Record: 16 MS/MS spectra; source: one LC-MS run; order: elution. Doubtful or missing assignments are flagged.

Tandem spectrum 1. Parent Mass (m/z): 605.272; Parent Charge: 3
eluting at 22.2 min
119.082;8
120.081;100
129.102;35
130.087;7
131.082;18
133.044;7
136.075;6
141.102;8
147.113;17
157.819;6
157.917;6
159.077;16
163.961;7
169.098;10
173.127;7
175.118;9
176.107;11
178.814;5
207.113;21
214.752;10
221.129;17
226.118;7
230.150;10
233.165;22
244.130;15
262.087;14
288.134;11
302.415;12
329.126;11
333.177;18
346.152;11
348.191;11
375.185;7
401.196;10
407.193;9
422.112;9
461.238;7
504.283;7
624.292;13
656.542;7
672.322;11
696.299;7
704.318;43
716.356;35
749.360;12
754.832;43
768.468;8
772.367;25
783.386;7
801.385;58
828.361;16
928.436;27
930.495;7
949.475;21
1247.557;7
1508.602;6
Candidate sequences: {"ASFTC(cam)TC(cam)K(cam)PGWQGEK": 0.75, "anything else": 0.25}
Neutral mass: 1812.794 Da
Marked peaks: 147.113 = y1 | 333.177 = y3 | 461.238 = y4 | 801.385 = y7 | 401.196 = y7 2+ | 624.292 = y10 2+ | 704.318 = y11 2+ | 754.832 = y12 2+ | 828.361 = y13 2+ | 159.077 = b2 | 407.193 = b4 | 129.102 = y1-H2O | 130.087 = y1-NH3 | 783.386 = y7-H2O | 288.134 = b3-H2O | 131.082 = a2 | 262.087 = int(TC(cam)) | 346.152 = int(C(cam)K(cam)) | 120.081 = F immonium | 133.044 = C(cam) immonium

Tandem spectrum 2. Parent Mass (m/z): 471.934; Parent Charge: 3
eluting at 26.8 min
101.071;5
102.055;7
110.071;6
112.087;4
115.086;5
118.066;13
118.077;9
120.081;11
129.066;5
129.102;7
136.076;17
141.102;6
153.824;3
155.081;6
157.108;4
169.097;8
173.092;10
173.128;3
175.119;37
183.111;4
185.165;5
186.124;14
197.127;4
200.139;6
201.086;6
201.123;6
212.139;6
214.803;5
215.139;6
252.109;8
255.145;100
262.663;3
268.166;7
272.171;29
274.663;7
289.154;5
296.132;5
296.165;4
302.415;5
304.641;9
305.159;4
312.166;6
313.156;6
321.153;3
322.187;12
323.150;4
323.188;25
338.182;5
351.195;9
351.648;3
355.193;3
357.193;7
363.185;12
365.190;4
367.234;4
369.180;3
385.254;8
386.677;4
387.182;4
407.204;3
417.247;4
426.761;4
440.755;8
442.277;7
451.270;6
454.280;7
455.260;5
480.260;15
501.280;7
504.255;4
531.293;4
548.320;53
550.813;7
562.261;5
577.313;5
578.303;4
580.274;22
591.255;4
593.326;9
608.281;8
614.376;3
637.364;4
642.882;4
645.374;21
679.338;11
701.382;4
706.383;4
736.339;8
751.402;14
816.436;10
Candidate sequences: {"EALVK(cam)GNPPIYR": 0.75, "anything else": 0.25}
Neutral mass: 1412.780 Da
Marked peaks: 175.119 = y1 | 338.182 = y2 | 451.270 = y3 | 548.320 = y4 | 274.663 = y4 2+ | 645.374 = y5 | 323.188 = y5 2+ | 816.436 = y7 | 501.280 = y8 2+ | 550.813 = y9 2+ | 201.086 = b2 | 157.108 = y1-H2O | 321.153 = y2-NH3 | 531.293 = y4-NH3 | 637.364 = b6-H2O | 102.055 = a1 | 173.092 = a2 | 112.087 = R-NH3 immonium | 136.076 = Y immonium

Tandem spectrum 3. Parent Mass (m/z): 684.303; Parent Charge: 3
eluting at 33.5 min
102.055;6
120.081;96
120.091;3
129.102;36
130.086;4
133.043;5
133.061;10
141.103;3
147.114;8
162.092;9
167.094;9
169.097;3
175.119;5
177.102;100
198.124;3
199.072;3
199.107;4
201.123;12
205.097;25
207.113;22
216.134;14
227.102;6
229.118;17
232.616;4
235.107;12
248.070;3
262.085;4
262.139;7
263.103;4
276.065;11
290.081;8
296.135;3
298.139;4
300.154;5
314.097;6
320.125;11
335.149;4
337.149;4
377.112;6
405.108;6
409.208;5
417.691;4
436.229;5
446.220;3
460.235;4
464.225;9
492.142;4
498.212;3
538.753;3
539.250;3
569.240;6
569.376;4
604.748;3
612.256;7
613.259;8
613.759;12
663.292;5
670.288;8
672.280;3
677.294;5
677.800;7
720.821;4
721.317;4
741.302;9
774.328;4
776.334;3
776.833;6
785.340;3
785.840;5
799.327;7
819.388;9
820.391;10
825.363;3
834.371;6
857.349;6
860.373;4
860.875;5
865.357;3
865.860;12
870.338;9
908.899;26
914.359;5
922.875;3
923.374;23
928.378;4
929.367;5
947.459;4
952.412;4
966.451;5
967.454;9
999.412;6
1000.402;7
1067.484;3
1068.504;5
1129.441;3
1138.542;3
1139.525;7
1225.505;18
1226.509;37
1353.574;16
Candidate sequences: {"FSPATH(cam)PSEGLEENYC(cam)R": 0.75, "anything else": 0.25}
Neutral mass: 2049.887 Da
Marked peaks: 175.119 = y1 | 335.149 = y2 | 498.212 = y3 | 612.256 = y4 | 741.302 = y5 | 870.338 = y6 | 1353.574 = y11 | 677.294 = y11 2+ | 774.328 = y12 2+ | 860.373 = y14 2+ | 908.899 = y15 2+ | 952.412 = y16 2+ | 235.107 = b2 | 207.113 = a2 | 300.154 = int(EGL) | 464.225 = int(PATH(cam)) | 102.055 = E immonium | 120.081 = F immonium | 133.043 = C(cam) immonium | 677.800 = y11 2+ M+1 | 860.875 = y14 2+ M+1

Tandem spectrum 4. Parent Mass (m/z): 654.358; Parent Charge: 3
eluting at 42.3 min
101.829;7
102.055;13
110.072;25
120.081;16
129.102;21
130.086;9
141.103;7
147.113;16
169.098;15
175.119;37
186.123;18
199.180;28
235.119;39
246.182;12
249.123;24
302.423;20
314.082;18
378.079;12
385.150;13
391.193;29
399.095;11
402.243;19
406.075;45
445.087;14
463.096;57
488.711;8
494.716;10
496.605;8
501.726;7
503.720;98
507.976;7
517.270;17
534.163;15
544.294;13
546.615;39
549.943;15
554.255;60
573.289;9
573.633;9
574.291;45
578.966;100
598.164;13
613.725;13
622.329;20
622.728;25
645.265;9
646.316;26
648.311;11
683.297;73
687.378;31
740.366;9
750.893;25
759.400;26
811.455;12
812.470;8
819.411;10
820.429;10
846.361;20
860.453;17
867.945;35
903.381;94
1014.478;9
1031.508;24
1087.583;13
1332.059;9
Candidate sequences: {"LLPHANEVSQK(cam)IGDNLR": 0.70, "anything else": 0.30}
Neutral mass: 1960.052 Da
Marked peaks: 175.119 = y1 | 402.243 = y3 | 517.270 = y4 | 574.291 = y5 | 687.378 = y6 | 1087.583 = y9 | 544.294 = y9 2+ | 750.893 = y13 2+ | 819.411 = y14 2+ | 546.615 = y14 3+ | 867.945 = y15 2+ | 578.966 = y15 3+ | 199.180 = a2 | 102.055 = E immonium | 110.072 = H immonium

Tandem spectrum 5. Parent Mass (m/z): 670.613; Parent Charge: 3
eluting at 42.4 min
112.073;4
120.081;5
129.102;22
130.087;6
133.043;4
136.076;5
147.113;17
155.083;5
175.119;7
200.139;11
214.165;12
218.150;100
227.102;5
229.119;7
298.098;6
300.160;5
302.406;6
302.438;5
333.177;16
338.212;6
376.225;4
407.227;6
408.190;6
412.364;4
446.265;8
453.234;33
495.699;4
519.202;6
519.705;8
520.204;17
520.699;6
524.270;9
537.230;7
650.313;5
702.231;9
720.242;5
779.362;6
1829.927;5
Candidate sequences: {"C(cam)HDGYSLDGPEEIEC(cam)TK": 0.90}
Mods: carbamidomethylation on C1 and carbamidomethylation on C15 | Calculated mass: 2008.8143 Da | Source protein: Beta-2-glycoprotein 1 (APOH, P02749) | Protein's organism: Homo sapiens | Neutral mass: 2008.817 Da | Residues whose order the peaks leave open: C1-H2, D3-S6, L7-E11, C15-T16
Marked peaks: 147.113 = y1 | 408.190 = y3 | 537.230 = y4 | 650.313 = y5 | 779.362 = y6 | 298.098 = b2 | 720.242 = b6 | 129.102 = y1-H2O | 130.087 = y1-NH3 | 520.204 = y4-NH3 | 702.231 = b6-H2O | 133.043 = a1 | 136.076 = Y immonium

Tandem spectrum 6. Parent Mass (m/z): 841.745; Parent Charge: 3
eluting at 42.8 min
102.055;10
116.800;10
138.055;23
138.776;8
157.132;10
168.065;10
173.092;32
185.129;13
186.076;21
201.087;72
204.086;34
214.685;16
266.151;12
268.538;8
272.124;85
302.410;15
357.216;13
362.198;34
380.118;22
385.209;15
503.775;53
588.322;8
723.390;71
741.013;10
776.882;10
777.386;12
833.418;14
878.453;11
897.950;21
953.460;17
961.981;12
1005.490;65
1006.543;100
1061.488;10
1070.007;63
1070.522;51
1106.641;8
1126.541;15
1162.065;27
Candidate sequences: {"AEALESQELC(cam)GTEVPSVPEHGRK": 0.90}
Mods: carbamidomethylation on C10 | Calculated mass: 2522.2071 Da | Source protein: Alpha-2-macroglobulin (A2M, P01023) | Protein's organism: Homo sapiens | Neutral mass: 2522.213 Da | Residues whose order the peaks leave open: A1-E2, C10-V14, P15-V17, P18-K23
Marked peaks: 723.390 = y6 | 362.198 = y6 2+ | 1006.543 = y9 | 503.775 = y9 2+ | 776.882 = y14 2+ | 833.418 = y15 2+ | 897.950 = y16 2+ | 961.981 = y17 2+ | 1005.490 = y18 2+ | 1070.007 = y19 2+ | 1162.065 = y21 2+ | 201.087 = b2 | 272.124 = b3 | 385.209 = b4 | 1061.488 = y19-NH3 2+ | 953.460 = b9-H2O | 173.092 = a2 | 357.216 = a4 | 157.132 = int(AL-CO) | 185.129 = int(AL) | 102.055 = E immonium | 777.386 = y14 2+ M+1

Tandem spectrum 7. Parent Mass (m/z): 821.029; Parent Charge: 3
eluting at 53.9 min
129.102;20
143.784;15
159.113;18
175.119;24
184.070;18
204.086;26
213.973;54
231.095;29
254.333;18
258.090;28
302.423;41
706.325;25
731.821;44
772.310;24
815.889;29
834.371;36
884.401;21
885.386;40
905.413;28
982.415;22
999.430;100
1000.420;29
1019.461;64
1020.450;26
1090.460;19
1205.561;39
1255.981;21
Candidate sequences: {"NC(cam)RN(deam)PELNPC(cam)SVNAQC(cam)IEER": 0.50, "N(deam)C(cam)RNPELNPC(cam)SVNAQC(cam)IEER": 0.35, "anything else": 0.15}
Localization is not certain.
Source protein: Thrombospondin-4 (THBS4, P35443) | Protein's organism: Homo sapiens | Neutral mass: 2460.065 Da
Marked peaks, taking the likeliest candidate: 175.119 = y1 | 706.325 = y5 | 834.371 = y6 | 905.413 = y7 | 1019.461 = y8 | 1205.561 = y10 | 731.821 = y12 2+ | 772.310 = b6 | 885.386 = b7 | 999.430 = b8 | 982.415 = b8-NH3 | 258.090 = int(PC(cam))

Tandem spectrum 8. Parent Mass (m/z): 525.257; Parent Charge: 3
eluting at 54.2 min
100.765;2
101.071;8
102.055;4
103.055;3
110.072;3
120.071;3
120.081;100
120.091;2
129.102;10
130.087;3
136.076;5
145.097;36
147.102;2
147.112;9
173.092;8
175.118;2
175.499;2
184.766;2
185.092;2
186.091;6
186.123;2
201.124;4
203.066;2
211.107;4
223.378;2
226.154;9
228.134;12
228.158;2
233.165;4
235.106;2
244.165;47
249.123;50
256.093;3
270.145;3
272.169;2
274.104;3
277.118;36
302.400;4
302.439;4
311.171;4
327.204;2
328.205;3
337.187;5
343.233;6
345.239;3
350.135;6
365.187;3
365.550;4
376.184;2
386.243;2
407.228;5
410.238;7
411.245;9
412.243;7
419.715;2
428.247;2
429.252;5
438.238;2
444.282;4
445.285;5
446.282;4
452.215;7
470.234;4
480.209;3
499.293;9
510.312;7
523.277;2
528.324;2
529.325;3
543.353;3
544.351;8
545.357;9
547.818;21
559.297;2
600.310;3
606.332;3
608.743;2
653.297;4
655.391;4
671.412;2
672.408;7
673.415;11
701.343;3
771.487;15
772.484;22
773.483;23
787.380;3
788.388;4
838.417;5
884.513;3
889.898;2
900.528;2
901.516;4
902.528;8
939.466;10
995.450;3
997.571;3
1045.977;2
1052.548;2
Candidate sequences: {"TASDFITK(cam)MDYPK": 0.75, "anything else": 0.25}
Neutral mass: 1572.749 Da
Marked peaks: 147.112 = y1 | 244.165 = y2 | 407.228 = y3 | 653.297 = y5 | 838.417 = y6 | 419.715 = y6 2+ | 939.466 = y7 | 470.234 = y7 2+ | 1052.548 = y8 | 600.310 = y9 2+ | 701.343 = y11 2+ | 173.092 = b2 | 129.102 = y1-H2O | 130.087 = y1-NH3 | 226.154 = y2-H2O | 145.097 = a2 | 787.380 = prec 2+ | 256.093 = int(ASD-H2O) | 274.104 = int(ASD) | 350.135 = int(SDF) | 376.184 = int(DFI) | 120.081 = F immonium | 136.076 = Y immonium

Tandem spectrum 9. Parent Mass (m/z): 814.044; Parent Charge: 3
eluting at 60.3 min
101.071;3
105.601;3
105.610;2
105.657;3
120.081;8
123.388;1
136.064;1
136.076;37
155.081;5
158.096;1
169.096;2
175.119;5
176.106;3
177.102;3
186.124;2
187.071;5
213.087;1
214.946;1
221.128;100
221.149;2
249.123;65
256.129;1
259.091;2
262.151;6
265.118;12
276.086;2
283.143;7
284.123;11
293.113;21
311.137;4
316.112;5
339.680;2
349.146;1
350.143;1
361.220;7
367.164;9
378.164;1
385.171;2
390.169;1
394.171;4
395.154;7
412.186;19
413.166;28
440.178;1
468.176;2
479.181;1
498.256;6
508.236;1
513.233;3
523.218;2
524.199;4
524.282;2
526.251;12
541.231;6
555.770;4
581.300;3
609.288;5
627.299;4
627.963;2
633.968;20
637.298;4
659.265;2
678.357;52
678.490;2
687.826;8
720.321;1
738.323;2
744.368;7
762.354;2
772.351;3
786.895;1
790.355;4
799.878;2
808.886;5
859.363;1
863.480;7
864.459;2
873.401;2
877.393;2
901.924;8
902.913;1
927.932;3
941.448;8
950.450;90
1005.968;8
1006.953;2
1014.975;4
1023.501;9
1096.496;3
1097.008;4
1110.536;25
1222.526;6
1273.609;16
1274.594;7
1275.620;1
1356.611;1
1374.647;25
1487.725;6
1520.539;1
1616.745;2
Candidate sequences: {"TFYEPGEEITYSC(cam)K(cam)PGYVSR": 0.90}
Mods: carbamidomethylation on C13 and carbamidomethylation on K14 | Calculated mass: 2439.1053 Da | Source protein: Beta-2-glycoprotein 1 (APOH, P02749) | Protein's organism: Homo sapiens | Neutral mass: 2439.110 Da | Residues whose order the peaks leave open: T1-F2
Marked peaks: 175.119 = y1 | 262.151 = y2 | 361.220 = y3 | 524.282 = y4 | 581.300 = y5 | 678.357 = y6 | 339.680 = y6 2+ | 863.480 = y7 | 1023.501 = y8 | 1110.536 = y9 | 555.770 = y9 2+ | 1273.609 = y10 | 637.298 = y10 2+ | 1374.647 = y11 | 687.826 = y11 2+ | 1487.725 = y12 | 744.368 = y12 2+ | 1616.745 = y13 | 808.886 = y13 2+ | 873.401 = y14 2+ | 901.924 = y15 2+ | 950.450 = y16 2+ | 1014.975 = y17 2+ | 1096.496 = y18 2+ | 249.123 = b2 | 412.186 = b3 | 541.231 = b4 | 1356.611 = y11-H2O | 799.878 = y13-H2O 2+ | 941.448 = y16-H2O 2+ | 1005.968 = y17-H2O 2+ | 394.171 = b3-H2O | 523.218 = b4-H2O | 221.128 = a2 | 513.233 = a4 | 155.081 = int(PG) | 187.071 = int(GE) | 259.091 = int(EE) | 265.118 = int(TY) | 283.143 = int(FY-CO) | 284.123 = int(EPG) | 293.113 = int(YE) | 311.137 = int(FY) | 316.112 = int(GEE) | 390.169 = int(YEP) | 413.166 = int(EPGE) | 440.178 = int(FYE) | 526.251 = int(PGEEI) | 627.299 = int(PGEEIT) | 120.081 = F immonium | 136.076 = Y immonium

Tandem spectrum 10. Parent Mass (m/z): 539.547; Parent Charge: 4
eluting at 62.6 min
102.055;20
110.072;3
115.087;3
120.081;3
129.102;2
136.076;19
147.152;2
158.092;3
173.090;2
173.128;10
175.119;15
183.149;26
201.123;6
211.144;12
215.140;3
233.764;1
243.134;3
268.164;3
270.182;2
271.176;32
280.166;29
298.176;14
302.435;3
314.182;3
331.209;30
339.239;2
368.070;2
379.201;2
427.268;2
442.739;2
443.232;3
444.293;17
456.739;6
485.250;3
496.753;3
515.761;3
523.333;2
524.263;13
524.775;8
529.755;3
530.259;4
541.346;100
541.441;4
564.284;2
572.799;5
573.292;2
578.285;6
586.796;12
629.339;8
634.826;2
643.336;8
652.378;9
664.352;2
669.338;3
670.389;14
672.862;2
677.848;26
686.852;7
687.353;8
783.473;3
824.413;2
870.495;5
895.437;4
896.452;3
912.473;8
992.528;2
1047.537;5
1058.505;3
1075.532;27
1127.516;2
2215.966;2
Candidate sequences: {"VTFHNK(cam)GAYPLSIEPIGVR": 0.65, "anything else": 0.35}
Neutral mass: 2154.159 Da
Marked peaks: 175.119 = y1 | 331.209 = y3 | 444.293 = y4 | 541.346 = y5 | 271.176 = y5 2+ | 670.389 = y6 | 783.473 = y7 | 870.495 = y8 | 201.123 = b2 | 485.250 = b4 | 912.473 = b8 | 456.739 = b8 2+ | 1075.532 = b9 | 586.796 = b10 2+ | 643.336 = b11 2+ | 686.852 = b12 2+ | 158.092 = y1-NH3 | 314.182 = y3-NH3 | 427.268 = y4-NH3 | 652.378 = y6-H2O | 824.413 = b7-NH3 | 895.437 = b8-NH3 | 1058.505 = b9-NH3 | 529.755 = b9-NH3 2+ | 578.285 = b10-NH3 2+ | 634.826 = b11-NH3 2+ | 677.848 = b12-H2O 2+ | 173.128 = a2 | 1047.537 = a9 | 183.149 = int(PL-CO) | 211.144 = int(PL) | 215.140 = int(IE-CO) | 243.134 = int(IE) | 268.164 = int(PIG) | 270.182 = int(IGV) | 280.166 = int(PLS-H2O) | 298.176 = int(PLS) | 102.055 = E immonium | 110.072 = H immonium | 120.081 = F immonium | 136.076 = Y immonium | 687.353 = b12 2+ M+1

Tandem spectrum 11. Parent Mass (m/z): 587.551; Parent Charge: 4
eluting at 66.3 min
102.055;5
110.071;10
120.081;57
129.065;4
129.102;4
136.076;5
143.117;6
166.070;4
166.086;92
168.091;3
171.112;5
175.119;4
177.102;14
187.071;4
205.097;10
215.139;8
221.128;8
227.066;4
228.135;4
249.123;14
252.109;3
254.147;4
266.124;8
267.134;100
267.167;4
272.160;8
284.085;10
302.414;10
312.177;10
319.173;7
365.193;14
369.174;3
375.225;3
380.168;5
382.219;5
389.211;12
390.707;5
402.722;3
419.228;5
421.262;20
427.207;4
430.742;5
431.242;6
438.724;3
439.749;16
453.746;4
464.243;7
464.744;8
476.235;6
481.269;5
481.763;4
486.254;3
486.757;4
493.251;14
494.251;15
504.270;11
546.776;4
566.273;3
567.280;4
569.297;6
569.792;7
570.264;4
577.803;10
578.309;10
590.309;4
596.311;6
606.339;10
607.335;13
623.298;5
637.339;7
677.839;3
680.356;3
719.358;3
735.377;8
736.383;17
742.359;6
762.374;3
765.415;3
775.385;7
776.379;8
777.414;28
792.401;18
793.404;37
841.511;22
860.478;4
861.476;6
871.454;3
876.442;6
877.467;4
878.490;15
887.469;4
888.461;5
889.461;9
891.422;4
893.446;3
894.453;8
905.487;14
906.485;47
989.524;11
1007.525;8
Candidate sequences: {"EGAIH(cam)REELVYELNPLDHR": 0.20, "EGAIHREE(cam)LVYELNPLDHR": 0.10, "anything else": 0.70}
Localization is not certain.
Neutral mass: 2346.175 Da
Marked peaks, taking the likeliest candidate: 175.119 = y1 | 312.177 = y2 | 427.207 = y3 | 637.339 = y5 | 319.173 = y5 2+ | 187.071 = b2 | 546.776 = b9 2+ | 596.311 = b10 2+ | 677.839 = b11 2+ | 742.359 = b12 2+ | 205.097 = y3-H2O 2+ | 569.792 = y9-H2O 2+ | 102.055 = a1 | 110.071 = H immonium | 136.076 = Y immonium

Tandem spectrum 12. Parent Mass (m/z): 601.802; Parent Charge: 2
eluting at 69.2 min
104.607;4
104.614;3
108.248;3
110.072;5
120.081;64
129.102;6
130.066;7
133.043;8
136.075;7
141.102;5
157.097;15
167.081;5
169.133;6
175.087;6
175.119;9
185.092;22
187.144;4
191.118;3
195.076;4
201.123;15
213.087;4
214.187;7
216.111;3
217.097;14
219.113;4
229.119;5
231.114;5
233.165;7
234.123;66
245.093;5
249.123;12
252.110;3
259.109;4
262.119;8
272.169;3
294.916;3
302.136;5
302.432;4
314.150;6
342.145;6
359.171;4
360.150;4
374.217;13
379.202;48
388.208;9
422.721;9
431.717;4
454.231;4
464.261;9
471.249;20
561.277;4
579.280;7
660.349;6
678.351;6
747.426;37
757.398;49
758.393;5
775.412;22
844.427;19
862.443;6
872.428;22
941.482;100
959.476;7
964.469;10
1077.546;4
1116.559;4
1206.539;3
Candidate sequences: no peptide assigned
Neutral mass: 1201.589 Da

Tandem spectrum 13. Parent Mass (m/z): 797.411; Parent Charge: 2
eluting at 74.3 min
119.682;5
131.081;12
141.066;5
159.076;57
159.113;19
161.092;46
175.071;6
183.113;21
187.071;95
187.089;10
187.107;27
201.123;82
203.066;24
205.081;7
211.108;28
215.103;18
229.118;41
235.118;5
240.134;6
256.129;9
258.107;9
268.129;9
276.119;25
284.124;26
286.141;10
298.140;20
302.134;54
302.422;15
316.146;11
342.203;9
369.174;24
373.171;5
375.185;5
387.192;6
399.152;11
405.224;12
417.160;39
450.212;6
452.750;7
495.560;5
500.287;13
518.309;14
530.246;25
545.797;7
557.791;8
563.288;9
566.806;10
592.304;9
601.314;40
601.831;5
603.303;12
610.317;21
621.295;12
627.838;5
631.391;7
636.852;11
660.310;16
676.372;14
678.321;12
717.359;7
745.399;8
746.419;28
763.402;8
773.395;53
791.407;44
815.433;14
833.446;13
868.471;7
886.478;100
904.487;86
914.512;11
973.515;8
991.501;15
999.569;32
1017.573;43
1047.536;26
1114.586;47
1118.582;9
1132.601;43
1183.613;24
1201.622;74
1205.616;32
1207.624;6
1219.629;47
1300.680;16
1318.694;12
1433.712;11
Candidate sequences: {"EVGTPHGIILDSVDAA": 0.99}
Mods: none | Calculated mass: 1592.8046 Da | Source protein: Hemopexin (HPX, P02790) | Protein's organism: Homo sapiens | Neutral mass: 1592.807 Da | Residues whose order the peaks leave open: E1-V2, P5-H6
Marked peaks: 161.092 = y2 | 276.119 = y3 | 375.185 = y4 | 973.515 = y10 | 1207.624 = y12 | 229.118 = b2 | 286.141 = b3 | 387.192 = b4 | 621.295 = b6 | 678.321 = b7 | 791.407 = b8 | 904.487 = b9 | 452.750 = b9 2+ | 1017.573 = b10 | 1132.601 = b11 | 566.806 = b11 2+ | 1219.629 = b12 | 610.317 = b12 2+ | 1318.694 = b13 | 1433.712 = b14 | 717.359 = b14 2+ | 258.107 = y3-H2O | 211.108 = b2-H2O | 268.129 = b3-H2O | 369.174 = b4-H2O | 660.310 = b7-H2O | 773.395 = b8-H2O | 886.478 = b9-H2O | 999.569 = b10-H2O | 500.287 = b10-H2O 2+ | 1114.586 = b11-H2O | 557.791 = b11-H2O 2+ | 1201.622 = b12-H2O | 601.314 = b12-H2O 2+ | 1300.680 = b13-H2O | 201.123 = a2 | 131.081 = int(GT-CO) | 141.066 = int(GT-H2O) | 159.076 = int(GT) | 159.113 = int(SV-CO) | 175.071 = int(DS-CO) | 187.071 = int(DA) | 187.107 = int(SV) | 203.066 = int(DS) | 215.103 = int(VD) | 235.118 = int(PH) | 256.129 = int(GTP) | 284.124 = int(DSV-H2O) | 302.134 = int(DSV) | 342.203 = int(ILD) | 373.171 = int(SVDA) | 405.224 = int(PHGI) | 417.160 = int(DSVD) | 518.309 = int(PHGII) | 631.391 = int(PHGIIL)

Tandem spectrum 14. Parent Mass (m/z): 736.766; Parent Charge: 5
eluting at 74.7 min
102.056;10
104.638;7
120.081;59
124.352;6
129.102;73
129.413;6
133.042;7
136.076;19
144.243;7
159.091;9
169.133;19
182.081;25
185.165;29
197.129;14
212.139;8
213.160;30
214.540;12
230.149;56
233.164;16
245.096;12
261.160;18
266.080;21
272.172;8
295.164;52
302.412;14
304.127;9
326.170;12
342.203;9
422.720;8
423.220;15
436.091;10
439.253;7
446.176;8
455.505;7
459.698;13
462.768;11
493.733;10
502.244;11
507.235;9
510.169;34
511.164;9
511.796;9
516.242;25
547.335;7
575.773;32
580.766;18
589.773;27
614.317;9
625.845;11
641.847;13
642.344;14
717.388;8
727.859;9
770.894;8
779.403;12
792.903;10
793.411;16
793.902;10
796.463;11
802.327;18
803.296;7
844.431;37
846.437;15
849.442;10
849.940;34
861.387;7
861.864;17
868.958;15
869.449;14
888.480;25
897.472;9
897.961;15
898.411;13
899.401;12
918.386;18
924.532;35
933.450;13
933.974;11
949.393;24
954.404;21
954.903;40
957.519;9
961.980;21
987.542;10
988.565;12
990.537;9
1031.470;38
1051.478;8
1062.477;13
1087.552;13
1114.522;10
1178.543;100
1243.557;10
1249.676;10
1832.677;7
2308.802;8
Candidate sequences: none found
Neutral mass: 3678.794 Da

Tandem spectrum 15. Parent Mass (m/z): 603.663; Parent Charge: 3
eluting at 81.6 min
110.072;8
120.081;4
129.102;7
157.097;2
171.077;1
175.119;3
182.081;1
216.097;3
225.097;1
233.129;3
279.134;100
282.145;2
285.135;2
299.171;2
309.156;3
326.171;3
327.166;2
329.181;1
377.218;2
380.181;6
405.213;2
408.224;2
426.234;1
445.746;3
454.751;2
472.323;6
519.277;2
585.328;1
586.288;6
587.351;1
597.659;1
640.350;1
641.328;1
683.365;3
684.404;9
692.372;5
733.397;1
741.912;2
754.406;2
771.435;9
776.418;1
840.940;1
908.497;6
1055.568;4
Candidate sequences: {"GVTS(-h2o)VSQIFHSPDLAIR": 0.85, "anything else": 0.15}
Mods: dehydration on S4 | Calculated mass: 1807.9581 Da | Source protein: Plasma protease C1 inhibitor (SERPING1, P05155) | Protein's organism: Homo sapiens | Neutral mass: 1807.967 Da | Residues whose order the peaks leave open: G1-V2, S6-Q7, L14-I16
Marked peaks: 175.119 = y1 | 472.323 = y4 | 587.351 = y5 | 684.404 = y6 | 771.435 = y7 | 908.497 = y8 | 454.751 = y8 2+ | 1055.568 = y9 | 692.372 = y12 2+ | 741.912 = y13 2+ | 776.418 = y14 2+ | 157.097 = b2 | 327.166 = b4 | 426.234 = b5 | 641.328 = b7 | 754.406 = b8 | 377.218 = y7-H2O 2+ | 445.746 = y8-H2O 2+ | 519.277 = y9-H2O 2+ | 683.365 = y12-H2O 2+ | 733.397 = y13-NH3 2+ | 309.156 = b4-H2O | 408.224 = b5-H2O | 129.102 = a2 | 299.171 = a4 | 597.659 = prec-H2O 3+ | 171.077 = int(TS(-h2o)) | 216.097 = int(SQ) | 225.097 = int(HS) | 285.135 = int(FH) | 326.171 = int(PDL) | 329.181 = int(SQI) | 110.072 = H immonium | 120.081 = F immonium

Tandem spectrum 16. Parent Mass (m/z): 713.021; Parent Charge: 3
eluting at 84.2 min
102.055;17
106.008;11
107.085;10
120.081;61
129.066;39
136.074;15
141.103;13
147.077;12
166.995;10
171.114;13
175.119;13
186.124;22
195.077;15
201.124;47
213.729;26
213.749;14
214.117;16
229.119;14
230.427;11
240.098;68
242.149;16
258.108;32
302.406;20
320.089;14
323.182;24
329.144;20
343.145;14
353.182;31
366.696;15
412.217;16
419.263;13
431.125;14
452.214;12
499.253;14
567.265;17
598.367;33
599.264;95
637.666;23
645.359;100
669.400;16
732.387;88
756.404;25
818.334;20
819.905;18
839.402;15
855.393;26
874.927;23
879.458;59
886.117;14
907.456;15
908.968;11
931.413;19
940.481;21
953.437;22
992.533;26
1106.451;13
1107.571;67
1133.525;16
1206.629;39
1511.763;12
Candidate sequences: {"EQLQDM(ox)GLVDLFSPEK(cam)SK": 0.55, "EQLQDM(ox)GLVDLFSPEKSK(cam)": 0.20, "anything else": 0.25}
Localization is not certain.
Neutral mass: 2136.041 Da
Marked peaks, taking the likeliest candidate: 419.263 = y3 | 645.359 = y5 | 323.182 = y5 2+ | 732.387 = y6 | 366.696 = y6 2+ | 879.458 = y7 | 992.533 = y8 | 1107.571 = y9 | 1206.629 = y10 | 819.905 = y14 2+ | 940.481 = y16 2+ | 258.108 = b2 | 499.253 = b4 | 818.334 = b7 | 931.413 = b8 | 874.927 = y15-H2O 2+ | 240.098 = b2-H2O | 353.182 = b3-H2O | 102.055 = a1 | 171.114 = int(GL) | 201.124 = int(DL-CO) | 229.119 = int(DL) | 242.149 = int(QL) | 320.089 = int(DM(ox)G) | 412.217 = int(PEK(cam)) | 120.081 = F immonium

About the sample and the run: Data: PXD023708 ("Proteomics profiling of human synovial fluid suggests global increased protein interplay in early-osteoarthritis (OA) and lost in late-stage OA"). The sample is from Homo sapiens. Experimental condition: material: synovial fluid; clinical group: knee osteoarthritis. Peptides were produced with trypsin as the protease. These are HCD spectra acquired on Q Exactive HF-X.